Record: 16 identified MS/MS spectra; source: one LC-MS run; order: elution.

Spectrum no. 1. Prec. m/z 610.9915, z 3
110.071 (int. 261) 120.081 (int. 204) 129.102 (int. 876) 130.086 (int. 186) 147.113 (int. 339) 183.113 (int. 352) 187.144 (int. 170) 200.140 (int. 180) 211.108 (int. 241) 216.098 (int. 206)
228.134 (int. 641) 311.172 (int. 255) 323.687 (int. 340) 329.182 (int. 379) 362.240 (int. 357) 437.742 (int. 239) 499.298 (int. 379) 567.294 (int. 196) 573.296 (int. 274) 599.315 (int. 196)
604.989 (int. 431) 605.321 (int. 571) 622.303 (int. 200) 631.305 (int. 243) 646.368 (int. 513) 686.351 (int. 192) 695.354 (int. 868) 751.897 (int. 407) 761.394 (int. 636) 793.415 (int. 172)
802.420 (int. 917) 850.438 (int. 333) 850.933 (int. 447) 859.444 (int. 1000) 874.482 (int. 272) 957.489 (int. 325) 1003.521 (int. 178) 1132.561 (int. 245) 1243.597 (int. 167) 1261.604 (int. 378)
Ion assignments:
mz,ion
147.113,y1
362.240,y3
499.298,y4
646.368,y5
323.687,y5^2
761.394,y6
874.482,y7
437.742,y7^2
1003.521,y8
1132.561,y9
1261.604,y10
631.305,y10^2
695.354,y11^2
751.897,y12^2
802.420,y13^2
859.444,y14^2
573.296,y14^3
228.134,b2
329.182,b3
957.489,b8
129.102,y1-H2O
130.086,y1-NH3
1243.597,y10-H2O
622.303,y10-H2O^2
686.351,y11-H2O^2
793.415,y13-H2O^2
850.438,y14-H2O^2
850.933,y14-NH3^2
211.108,b2-NH3
311.172,b3-H2O
200.140,a2
604.989,prec-H2O^3
605.321,prec-NH3^3
216.098,int(NT)
110.071,imm. H
120.081,imm. F
Likeliest peptide: LNTIKEEELDFHSKK (near certain)
Precursor mass error: +0.2 ppm
Bonds covered: 13 of 14
Measured neutral mass: 1829.953 Da
Residues the ladder does not order: S13-K14

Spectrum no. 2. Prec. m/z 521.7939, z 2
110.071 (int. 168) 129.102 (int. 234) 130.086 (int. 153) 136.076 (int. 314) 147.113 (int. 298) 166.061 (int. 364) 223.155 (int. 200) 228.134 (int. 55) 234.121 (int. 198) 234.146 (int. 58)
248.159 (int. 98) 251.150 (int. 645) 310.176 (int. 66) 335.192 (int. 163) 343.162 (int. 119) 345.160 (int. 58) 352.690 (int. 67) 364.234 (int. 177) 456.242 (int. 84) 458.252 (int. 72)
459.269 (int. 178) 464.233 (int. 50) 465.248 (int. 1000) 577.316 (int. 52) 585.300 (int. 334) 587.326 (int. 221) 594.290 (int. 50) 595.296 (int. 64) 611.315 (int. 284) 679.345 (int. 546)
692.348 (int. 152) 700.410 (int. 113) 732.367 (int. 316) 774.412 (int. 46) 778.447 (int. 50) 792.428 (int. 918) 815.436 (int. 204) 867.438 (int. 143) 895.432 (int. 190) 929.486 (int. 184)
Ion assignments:
mz,ion
147.113,y1
234.146,y2
335.192,y3
679.345,y6
792.428,y7
929.486,y8
465.248,y8^2
251.150,b2
364.234,b3
595.296,b5
129.102,y1-H2O
130.086,y1-NH3
774.412,y7-H2O
456.242,y8-H2O^2
223.155,a2
345.160,int(LGC[+71.0371])
110.071,imm. H
Likeliest peptide: IHLGC[+71.0371]ITSK (very likely)
Measured neutral mass: 1041.573 Da
Likely interfering peptide: LNDLQGNLR, 2+, precursor 521.79. Ions: b2 228.134, b3 343.162, y4 459.269, y5 587.326, y6 700.410, y7 815.436

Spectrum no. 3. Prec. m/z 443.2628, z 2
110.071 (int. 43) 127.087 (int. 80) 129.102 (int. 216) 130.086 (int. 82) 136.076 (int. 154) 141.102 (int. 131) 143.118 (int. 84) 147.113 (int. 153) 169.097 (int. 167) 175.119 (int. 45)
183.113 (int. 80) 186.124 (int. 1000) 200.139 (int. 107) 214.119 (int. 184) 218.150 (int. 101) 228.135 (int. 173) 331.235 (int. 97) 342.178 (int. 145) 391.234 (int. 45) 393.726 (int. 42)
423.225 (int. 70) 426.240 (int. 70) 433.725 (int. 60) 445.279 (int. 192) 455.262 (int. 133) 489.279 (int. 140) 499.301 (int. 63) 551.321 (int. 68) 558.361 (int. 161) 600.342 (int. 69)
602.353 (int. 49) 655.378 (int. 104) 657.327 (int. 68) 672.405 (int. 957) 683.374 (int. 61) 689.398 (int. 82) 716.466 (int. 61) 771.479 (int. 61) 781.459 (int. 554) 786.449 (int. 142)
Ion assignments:
mz,ion
147.113,y1
218.150,y2
331.235,y3
445.279,y4
558.361,y5
672.405,y6
771.479,y7
214.119,b2
129.102,y1-H2O
130.086,y1-NH3
200.139,y2-H2O
655.378,y6-NH3
186.124,a2
228.135,int(NI)
342.178,int(NIN)
455.262,int(NINL)
Likeliest peptide: NVNINLAK (near certain)
Precursor mass error: +3.5 ppm
Bonds covered: 7 of 7
Measured neutral mass: 884.511 Da
Residues the ladder does not order: none

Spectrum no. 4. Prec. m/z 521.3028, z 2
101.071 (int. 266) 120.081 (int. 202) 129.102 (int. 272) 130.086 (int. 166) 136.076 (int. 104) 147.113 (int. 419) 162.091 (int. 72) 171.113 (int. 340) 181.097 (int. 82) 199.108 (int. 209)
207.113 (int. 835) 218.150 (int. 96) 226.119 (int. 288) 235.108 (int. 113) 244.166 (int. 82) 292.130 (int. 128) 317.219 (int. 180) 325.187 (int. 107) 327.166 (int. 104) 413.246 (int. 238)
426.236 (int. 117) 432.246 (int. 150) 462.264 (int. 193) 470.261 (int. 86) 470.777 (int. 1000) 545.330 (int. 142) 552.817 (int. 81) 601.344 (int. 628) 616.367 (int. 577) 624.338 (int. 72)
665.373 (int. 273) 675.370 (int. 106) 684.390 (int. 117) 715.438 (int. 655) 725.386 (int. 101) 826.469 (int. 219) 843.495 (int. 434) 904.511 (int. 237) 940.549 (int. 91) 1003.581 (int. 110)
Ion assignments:
mz,ion
147.113,y1
317.219,y3
432.246,y4
545.330,y5
616.367,y6
715.438,y7
843.495,y8
940.549,y9
470.777,y9^2
199.108,b2
327.166,b3
426.236,b4
725.386,b7
129.102,y1-H2O
130.086,y1-NH3
826.469,y8-NH3
413.246,y8-H2O^2
462.264,y9-NH3^2
181.097,b2-H2O
171.113,a2
226.119,int(PQ)
325.187,int(PQV)
624.338,int(PQVALD)
101.071,imm. Q
Likeliest peptide: TPQVALDAVK (near certain)
Precursor mass error: +4.3 ppm
Bonds covered: 8 of 9
Measured neutral mass: 1040.591 Da
Residues the ladder does not order: A8-V9

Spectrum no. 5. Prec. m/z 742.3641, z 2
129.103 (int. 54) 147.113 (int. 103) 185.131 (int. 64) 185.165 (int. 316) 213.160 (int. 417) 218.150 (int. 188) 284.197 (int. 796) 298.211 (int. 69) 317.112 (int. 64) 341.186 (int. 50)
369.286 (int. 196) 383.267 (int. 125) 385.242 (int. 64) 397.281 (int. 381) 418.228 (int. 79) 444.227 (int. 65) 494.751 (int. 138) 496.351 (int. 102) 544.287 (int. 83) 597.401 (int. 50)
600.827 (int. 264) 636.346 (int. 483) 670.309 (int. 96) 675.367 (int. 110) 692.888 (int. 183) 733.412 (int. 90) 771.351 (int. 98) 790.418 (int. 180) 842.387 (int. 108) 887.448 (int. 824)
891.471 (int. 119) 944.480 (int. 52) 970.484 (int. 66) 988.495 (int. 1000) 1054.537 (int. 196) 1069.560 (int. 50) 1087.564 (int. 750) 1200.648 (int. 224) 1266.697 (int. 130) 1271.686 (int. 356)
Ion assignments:
mz,ion
790.418,y6
891.471,y7
1054.537,y8
317.112,b3
675.367,y5-H2O
Likeliest peptide: DNSLYTPEKFNR (very likely)
Precursor mass error: +2.2 ppm
Bonds covered: 4 of 11
Measured neutral mass: 1482.714 Da
Residues the ladder does not order: D1-S3, P7-R12

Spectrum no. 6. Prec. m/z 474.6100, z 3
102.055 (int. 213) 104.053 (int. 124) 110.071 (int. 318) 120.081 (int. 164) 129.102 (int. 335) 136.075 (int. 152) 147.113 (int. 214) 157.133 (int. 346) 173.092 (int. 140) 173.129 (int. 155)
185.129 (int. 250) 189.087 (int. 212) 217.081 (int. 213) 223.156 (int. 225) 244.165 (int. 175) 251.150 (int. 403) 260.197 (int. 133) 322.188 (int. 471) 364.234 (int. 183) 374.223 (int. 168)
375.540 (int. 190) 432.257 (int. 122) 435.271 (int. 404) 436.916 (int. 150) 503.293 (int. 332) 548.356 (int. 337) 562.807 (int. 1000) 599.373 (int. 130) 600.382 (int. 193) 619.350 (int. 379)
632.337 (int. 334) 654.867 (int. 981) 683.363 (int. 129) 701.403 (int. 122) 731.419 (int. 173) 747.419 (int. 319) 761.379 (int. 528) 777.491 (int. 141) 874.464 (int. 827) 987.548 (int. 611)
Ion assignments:
mz,ion
147.113,y1
432.257,y3
503.293,y4
632.337,y5
761.379,y6
874.464,y7
987.548,y8
562.807,y9^2
375.540,y9^3
619.350,y10^2
654.867,y11^2
436.916,y11^3
185.129,b2
435.271,b4
548.356,b5
129.102,y1-H2O
157.133,a2
223.156,int(IH-CO)
251.150,int(IH)
322.188,int(AIH)
364.234,int(IHI)
102.055,imm. E
110.071,imm. H
Likeliest peptide: IAIHIIEEAERK (near certain)
Precursor mass error: +3.1 ppm
Bonds covered: 10 of 11
Measured neutral mass: 1420.808 Da
Residues the ladder does not order: E10-R11

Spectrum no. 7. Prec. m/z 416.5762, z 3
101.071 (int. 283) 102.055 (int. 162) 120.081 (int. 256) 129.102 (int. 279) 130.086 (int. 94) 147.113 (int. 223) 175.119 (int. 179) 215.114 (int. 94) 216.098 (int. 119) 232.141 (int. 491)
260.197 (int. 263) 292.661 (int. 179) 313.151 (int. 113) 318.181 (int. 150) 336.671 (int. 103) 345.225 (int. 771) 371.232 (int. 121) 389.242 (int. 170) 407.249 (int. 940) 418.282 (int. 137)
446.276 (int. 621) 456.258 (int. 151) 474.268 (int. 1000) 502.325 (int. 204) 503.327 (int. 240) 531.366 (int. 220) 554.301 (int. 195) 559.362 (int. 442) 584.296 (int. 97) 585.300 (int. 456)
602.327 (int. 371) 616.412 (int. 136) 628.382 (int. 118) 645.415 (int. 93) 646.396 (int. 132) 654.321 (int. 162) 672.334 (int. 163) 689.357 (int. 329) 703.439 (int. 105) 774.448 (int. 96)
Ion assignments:
mz,ion
175.119,y1
232.141,y2
345.225,y3
474.268,y4
602.327,y5
689.357,y6
446.276,b4
559.362,b5
646.396,b6
774.448,b7
215.114,y2-NH3
456.258,y4-H2O
585.300,y5-NH3
292.661,y5-H2O^2
672.334,y6-NH3
336.671,y6-NH3^2
628.382,b6-H2O
418.282,a4
531.366,a5
216.098,int(SQ)
318.181,int(LGF)
101.071,imm. Q
102.055,imm. E
120.081,imm. F
Likeliest peptide: KLGFISQEIGR (near certain)
Precursor mass error: +2.7 ppm
Bonds covered: 7 of 10
Measured neutral mass: 1246.707 Da
Residues the ladder does not order: K1-F4

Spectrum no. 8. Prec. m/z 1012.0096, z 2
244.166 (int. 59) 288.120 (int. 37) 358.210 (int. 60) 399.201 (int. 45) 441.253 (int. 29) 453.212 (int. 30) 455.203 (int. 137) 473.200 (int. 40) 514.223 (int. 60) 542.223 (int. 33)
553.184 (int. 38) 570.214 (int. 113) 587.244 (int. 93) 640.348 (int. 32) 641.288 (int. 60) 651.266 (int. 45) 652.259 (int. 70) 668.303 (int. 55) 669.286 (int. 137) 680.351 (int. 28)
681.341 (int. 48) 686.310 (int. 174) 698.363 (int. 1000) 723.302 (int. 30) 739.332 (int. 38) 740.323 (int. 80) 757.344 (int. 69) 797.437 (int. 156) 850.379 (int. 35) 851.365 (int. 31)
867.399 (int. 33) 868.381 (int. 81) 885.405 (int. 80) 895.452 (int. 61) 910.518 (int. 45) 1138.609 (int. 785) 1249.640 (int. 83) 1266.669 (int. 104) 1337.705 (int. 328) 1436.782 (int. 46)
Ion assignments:
mz,ion
244.166,y2
358.210,y3
698.363,y6
797.437,y7
910.518,y8
1138.609,y10
1266.669,y11
1337.705,y12
1436.782,y13
288.120,b3
473.200,b5
587.244,b6
686.310,b7
757.344,b8
885.405,b9
681.341,y6-NH3
1249.640,y11-NH3
570.214,b6-NH3
668.303,b7-H2O
669.286,b7-NH3
739.332,b8-H2O
740.323,b8-NH3
867.399,b9-H2O
868.381,b9-NH3
399.201,int(ANNV)
441.253,int(PMLV)
455.203,int(PGWN)
Likeliest peptide: ATDANNVAQPMLVPGWNPK (near certain)
Precursor mass error: +2.6 ppm
Bonds covered: 11 of 18
Measured neutral mass: 2022.005 Da
Residues the ladder does not order: A1-D3, A4-N5, P10-M11, P14-W16, P18-K19

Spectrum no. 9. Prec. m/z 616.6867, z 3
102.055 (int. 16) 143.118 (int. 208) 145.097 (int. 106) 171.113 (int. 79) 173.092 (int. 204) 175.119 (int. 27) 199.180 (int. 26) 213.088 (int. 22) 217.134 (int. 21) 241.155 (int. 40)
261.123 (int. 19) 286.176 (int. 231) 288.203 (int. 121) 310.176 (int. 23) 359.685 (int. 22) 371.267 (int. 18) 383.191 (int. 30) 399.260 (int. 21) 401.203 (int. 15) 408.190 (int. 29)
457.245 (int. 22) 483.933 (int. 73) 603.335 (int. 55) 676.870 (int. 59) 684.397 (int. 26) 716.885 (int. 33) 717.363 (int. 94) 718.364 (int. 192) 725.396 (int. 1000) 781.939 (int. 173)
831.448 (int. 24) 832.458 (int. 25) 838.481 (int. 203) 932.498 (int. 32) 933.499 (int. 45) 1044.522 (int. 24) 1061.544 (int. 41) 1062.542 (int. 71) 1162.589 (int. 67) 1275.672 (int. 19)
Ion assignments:
mz,ion
175.119,y1
288.203,y2
603.335,y10^2
676.870,y11^2
725.396,y12^2
781.939,y13^2
838.481,y14^2
173.092,b2
286.176,b3
399.260,b4
716.885,y12-NH3^2
145.097,a2
371.267,a4
143.118,int(VA-CO)
171.113,int(VA)
102.055,imm. E
Likeliest peptide: TALLPFTYTRPVAEIR (near certain)
Precursor mass error: +4.2 ppm
Bonds covered: 7 of 15
Measured neutral mass: 1847.038 Da
Residues the ladder does not order: T1-A2, T7-E14

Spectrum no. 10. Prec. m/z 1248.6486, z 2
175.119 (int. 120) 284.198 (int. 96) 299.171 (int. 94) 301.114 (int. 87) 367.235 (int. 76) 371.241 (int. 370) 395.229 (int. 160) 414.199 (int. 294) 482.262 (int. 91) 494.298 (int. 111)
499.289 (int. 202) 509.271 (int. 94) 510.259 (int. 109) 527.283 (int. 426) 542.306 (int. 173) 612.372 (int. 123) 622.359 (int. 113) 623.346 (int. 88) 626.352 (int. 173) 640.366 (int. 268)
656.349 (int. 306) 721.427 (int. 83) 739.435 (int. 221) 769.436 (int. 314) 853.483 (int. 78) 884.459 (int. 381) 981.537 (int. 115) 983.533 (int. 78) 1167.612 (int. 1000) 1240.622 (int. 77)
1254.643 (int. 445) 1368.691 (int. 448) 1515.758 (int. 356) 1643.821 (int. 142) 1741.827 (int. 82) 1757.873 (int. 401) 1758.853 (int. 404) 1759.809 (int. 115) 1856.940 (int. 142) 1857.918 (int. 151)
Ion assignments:
mz,ion
175.119,y1
371.241,y3
542.306,y5
656.349,y6
769.436,y7
884.459,y8
983.533,y9
1167.612,y11
1254.643,y12
1368.691,y13
1515.758,y14
1643.821,y15
1757.873,y16
1856.940,y17
414.199,b4
527.283,b5
640.366,b6
739.435,b7
853.483,b8
981.537,b9
509.271,b5-H2O
510.259,b5-NH3
622.359,b6-H2O
623.346,b6-NH3
721.427,b7-H2O
499.289,a5
612.372,a6
284.198,int(GLL)
299.171,int(QGL)
301.114,int(DQG)
Likeliest peptide: LDQGLLVNQFNSPSVDINGNPVR (near certain)
Precursor mass error: +2.3 ppm
Bonds covered: 16 of 22
Measured neutral mass: 2495.283 Da
Residues the ladder does not order: L1-G4, P13-S14, G19-N20, P21-V22

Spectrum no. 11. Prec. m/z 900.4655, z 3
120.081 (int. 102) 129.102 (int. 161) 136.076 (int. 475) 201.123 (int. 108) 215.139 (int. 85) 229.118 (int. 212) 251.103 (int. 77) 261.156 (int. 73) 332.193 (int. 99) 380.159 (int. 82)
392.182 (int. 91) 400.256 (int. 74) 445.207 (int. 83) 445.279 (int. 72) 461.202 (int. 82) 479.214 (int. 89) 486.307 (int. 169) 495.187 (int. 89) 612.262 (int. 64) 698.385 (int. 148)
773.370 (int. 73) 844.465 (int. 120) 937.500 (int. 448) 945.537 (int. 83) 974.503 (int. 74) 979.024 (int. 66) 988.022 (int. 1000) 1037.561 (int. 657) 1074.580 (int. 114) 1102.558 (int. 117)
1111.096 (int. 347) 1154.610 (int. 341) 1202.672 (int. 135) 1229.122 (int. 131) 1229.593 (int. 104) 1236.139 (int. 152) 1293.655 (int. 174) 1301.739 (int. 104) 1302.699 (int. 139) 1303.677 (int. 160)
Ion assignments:
mz,ion
261.156,y3
332.193,y4
445.279,y5
945.537,y10
1074.580,y11
1202.672,y12
1301.739,y13
844.465,y17^2
937.500,y19^2
988.022,y20^2
1037.561,y21^2
1111.096,y22^2
1154.610,y23^2
1236.139,y24^2
1293.655,y25^2
229.118,b2
392.182,b3
479.214,b4
129.102,y1-H2O
979.024,y20-H2O^2
461.202,b4-H2O
201.123,a2
251.103,int(YS)
120.081,imm. F
136.076,imm. Y
Likeliest peptide: IDYSFVTGESEAVVKESGDKILAGGK (near certain)
Precursor mass error: +1.7 ppm
Bonds covered: 15 of 25
Measured neutral mass: 2698.375 Da
Residues the ladder does not order: G8-E9, S10-V13, S17-I21, G24-K26

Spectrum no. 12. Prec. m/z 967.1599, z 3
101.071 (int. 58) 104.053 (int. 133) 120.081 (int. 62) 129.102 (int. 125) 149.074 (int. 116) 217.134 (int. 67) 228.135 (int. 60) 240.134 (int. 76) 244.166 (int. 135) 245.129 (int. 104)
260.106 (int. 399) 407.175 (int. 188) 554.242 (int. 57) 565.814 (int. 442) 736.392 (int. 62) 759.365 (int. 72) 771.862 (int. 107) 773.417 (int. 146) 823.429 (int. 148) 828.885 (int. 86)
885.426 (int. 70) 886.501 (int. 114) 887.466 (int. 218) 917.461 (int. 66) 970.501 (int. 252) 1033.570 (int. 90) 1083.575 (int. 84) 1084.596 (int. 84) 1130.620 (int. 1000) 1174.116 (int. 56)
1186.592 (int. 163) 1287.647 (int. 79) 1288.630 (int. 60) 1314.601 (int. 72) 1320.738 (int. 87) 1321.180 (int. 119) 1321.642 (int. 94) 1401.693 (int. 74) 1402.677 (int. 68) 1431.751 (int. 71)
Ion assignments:
mz,ion
244.166,y2
773.417,y7
886.501,y8
1033.570,y9
1130.620,y10
565.814,y10^2
260.106,b2
407.175,b3
554.242,b4
1314.601,b11
771.862,b13^2
828.885,b14^2
885.426,b15^2
129.102,y1-H2O
217.134,int(PF-CO)
228.135,int(NI)
245.129,int(PF)
101.071,imm. Q
104.053,imm. M
120.081,imm. F
Likeliest peptide: MQFFSSSEKLEIDNIPFISNEAKPK (very likely)
Precursor mass error: +3.6 ppm
Bonds covered: 11 of 24
Measured neutral mass: 2898.458 Da
Residues the ladder does not order: M1-Q2, S5-E11, I12-D13, S19-K23, P24-K25

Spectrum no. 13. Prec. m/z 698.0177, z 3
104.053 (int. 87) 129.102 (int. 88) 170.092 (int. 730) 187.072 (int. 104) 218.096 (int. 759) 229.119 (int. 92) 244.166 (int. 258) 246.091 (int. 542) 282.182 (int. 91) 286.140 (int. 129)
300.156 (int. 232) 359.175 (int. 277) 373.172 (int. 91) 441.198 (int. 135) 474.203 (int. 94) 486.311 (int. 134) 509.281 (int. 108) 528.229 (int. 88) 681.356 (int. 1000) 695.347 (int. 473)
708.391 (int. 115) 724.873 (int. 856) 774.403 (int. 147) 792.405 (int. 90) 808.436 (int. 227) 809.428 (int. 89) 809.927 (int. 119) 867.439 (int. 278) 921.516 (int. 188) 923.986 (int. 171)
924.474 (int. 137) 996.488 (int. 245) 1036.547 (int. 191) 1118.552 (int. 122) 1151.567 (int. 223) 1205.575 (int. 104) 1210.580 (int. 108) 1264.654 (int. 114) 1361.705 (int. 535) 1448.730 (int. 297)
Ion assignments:
mz,ion
244.166,y2
509.281,y4
695.347,y6
808.436,y7
921.516,y8
1036.547,y9
1151.567,y10
1264.654,y11
1361.705,y12
681.356,y12^2
1448.730,y13
724.873,y13^2
774.403,y14^2
809.927,y15^2
867.439,y16^2
923.986,y17^2
246.091,b2
359.175,b3
474.203,b4
129.102,y1-H2O
218.096,a2
187.072,int(DA)
229.119,int(LD)
286.140,int(DAV)
300.156,int(LDA)
373.172,int(DAVS)
441.198,int(PLDD)
104.053,imm. M
Likeliest peptide: NMLDAVSPLDDLLGEHQPK (near certain)
Precursor mass error: +0.3 ppm
Bonds covered: 14 of 18
Measured neutral mass: 2091.031 Da
Residues the ladder does not order: N1-M2, G14-E15, H16-Q17, P18-K19

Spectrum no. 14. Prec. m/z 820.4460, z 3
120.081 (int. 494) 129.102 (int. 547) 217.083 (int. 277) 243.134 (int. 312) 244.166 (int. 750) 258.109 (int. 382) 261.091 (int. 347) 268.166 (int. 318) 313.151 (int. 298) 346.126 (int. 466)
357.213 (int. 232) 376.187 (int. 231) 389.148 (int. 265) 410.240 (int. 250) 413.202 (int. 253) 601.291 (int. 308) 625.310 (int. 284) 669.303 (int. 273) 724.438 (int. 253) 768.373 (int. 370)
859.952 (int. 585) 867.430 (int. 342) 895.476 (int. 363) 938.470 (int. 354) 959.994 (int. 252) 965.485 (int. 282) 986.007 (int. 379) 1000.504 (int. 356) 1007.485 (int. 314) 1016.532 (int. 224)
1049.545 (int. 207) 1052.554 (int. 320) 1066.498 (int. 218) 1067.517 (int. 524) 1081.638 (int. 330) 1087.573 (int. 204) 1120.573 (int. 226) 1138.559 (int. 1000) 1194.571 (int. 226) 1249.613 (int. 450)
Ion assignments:
mz,ion
1066.498,y8
1194.571,y9
859.952,y14^2
895.476,y15^2
959.994,y16^2
1016.532,y17^2
1087.573,y19^2
357.213,b4
129.102,y1-H2O
268.166,b3-H2O
410.240,b5-H2O
120.081,imm. F
Likeliest peptide: ATIAALEAPVSKIQFMIDEFHK (very likely)
Precursor mass error: +9.4 ppm
Bonds covered: 8 of 21
Measured neutral mass: 2458.316 Da
Residues the ladder does not order: A1-I3, P9-I13, F15-K22
Likely interfering peptide: AADMIAEAVVAMEYR, 2+, precursor 820.40. Ions: b3 258.109, b4 389.148, y5 669.303, y6 768.373, y9 1067.517, y10 1138.559

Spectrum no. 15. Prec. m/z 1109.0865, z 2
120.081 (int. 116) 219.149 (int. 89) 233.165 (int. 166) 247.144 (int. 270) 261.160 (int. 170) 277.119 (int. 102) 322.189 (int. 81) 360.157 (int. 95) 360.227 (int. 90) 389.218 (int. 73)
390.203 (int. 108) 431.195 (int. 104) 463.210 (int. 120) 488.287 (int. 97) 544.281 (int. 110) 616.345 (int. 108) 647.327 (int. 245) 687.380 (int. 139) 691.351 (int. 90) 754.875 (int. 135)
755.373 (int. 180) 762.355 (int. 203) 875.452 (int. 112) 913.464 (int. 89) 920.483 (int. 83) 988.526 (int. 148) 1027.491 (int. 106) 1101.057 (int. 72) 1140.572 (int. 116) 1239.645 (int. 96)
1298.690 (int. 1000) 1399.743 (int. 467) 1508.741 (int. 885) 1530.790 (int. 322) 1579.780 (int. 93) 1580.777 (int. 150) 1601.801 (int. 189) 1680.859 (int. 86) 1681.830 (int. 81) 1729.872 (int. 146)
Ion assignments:
mz,ion
463.210,y3
647.327,y5
762.355,y6
875.452,y7
988.526,y8
1298.690,y11
1399.743,y12
1530.790,y13
1601.801,y14
1729.872,y16
247.144,b2
360.227,b3
488.287,b4
616.345,b6
687.380,b7
219.149,a2
233.165,int(FL-CO)
261.160,int(FL)
389.218,int(FLQ)
120.081,imm. F
Likeliest peptide: VFLQGAAMTPNVLIDALC[+71.0371]NR (very likely)
Measured neutral mass: 2216.158 Da

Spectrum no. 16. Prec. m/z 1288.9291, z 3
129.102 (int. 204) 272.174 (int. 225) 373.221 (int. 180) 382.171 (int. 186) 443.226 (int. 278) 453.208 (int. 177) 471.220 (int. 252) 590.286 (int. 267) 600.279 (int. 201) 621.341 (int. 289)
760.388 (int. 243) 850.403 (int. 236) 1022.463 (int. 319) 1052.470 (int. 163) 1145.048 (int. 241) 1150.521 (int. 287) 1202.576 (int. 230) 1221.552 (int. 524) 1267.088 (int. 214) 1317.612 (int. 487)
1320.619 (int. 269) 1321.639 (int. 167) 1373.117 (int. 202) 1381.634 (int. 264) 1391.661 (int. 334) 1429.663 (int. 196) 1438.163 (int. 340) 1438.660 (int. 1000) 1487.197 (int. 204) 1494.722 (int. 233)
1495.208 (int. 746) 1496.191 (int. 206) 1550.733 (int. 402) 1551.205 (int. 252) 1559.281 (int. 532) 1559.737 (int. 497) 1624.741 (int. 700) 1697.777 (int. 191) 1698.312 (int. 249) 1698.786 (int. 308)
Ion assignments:
mz,ion
272.174,y2
373.221,y3
621.341,y5
850.403,y7
1022.463,y9
1150.521,y10
1221.552,y11
1320.619,y12
1391.661,y13
760.388,y14^2
1052.470,y18^2
1438.163,y25^2
1494.722,y26^2
1697.777,y29^2
471.220,b6
1429.663,y25-NH3^2
382.171,b5-H2O
453.208,b6-H2O
600.279,b7-H2O
443.226,a6
1438.660,y25^2 M+1
Likeliest peptide: GGIGDAFMQLNQTEDALEYYEKAVAQGDNDFTTPR (very likely)
Precursor mass error: +1.8 ppm
Bonds covered: 14 of 34
Measured neutral mass: 3863.765 Da
Residues the ladder does not order: G1-A6, F7-Q9, N11-L17, E18-E21, G27-D28, N29-D30, F31-T32, P34-R35

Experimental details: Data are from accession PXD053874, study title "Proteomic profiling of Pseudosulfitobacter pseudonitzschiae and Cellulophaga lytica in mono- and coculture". Species listed for the study: Cellulophaga lytica and Pseudosulfitobacter pseudonitzschiae. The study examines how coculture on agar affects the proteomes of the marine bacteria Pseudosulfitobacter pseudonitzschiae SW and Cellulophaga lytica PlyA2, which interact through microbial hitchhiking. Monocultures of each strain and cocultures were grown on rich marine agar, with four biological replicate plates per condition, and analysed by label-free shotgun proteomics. Sample conditions: material: cells from agar colonies; medium: RMAR agar (1.2% agar). The peptides result from digestion with trypsin. The fragmentation method was HCD, and the measurements were made on Orbitrap Exploris 480.